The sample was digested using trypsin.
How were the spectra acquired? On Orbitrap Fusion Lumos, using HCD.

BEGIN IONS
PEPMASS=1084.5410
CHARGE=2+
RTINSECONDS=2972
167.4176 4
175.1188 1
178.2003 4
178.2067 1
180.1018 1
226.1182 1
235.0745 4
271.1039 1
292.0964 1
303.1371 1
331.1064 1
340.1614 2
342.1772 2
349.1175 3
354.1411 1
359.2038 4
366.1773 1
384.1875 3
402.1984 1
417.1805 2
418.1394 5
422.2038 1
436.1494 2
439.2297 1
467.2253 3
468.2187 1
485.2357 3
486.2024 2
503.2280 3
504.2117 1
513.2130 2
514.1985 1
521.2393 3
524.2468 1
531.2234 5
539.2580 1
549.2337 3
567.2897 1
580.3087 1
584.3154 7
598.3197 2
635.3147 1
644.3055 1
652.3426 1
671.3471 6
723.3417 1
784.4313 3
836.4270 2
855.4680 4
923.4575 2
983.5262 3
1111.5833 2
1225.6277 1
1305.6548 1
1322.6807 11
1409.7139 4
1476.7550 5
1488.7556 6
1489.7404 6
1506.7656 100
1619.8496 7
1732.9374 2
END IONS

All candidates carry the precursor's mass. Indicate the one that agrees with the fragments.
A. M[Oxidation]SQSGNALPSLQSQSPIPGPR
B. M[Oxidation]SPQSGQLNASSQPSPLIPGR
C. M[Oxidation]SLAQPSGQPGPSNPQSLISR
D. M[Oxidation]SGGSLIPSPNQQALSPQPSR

D

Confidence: very high
Fragment assignments:
175.1188 → y1
359.2038 → y3
584.3154 → y5
671.3471 → y6
784.4313 → y7
855.4680 → y8
983.5262 → y9
1111.5833 → y10
1225.6277 → y11
1322.6807 → y12
1409.7139 → y13
1506.7656 → y14
1619.8496 → y15
1732.9374 → y16
235.0745 → b2
292.0964 → b3
349.1175 → b4
436.1494 → b5
549.2337 → b6
342.1772 → y3-NH3
567.2897 → y5-NH3
1305.6548 → y12-NH3
1488.7556 → y14-H2O
1489.7404 → y14-NH3
331.1064 → b4-H2O
418.1394 → b5-H2O
485.2357 → b6-CH4SO
531.2234 → b6-H2O
598.3197 → b7-CH4SO
644.3055 → b7-H2O
521.2393 → a6
226.1182 → internal PQ
340.1614 → internal PNQ
468.2187 → internal PNQQ
524.2468 → internal PSPNQ
539.2580 → internal PNQQA
652.3426 → internal PNQQAL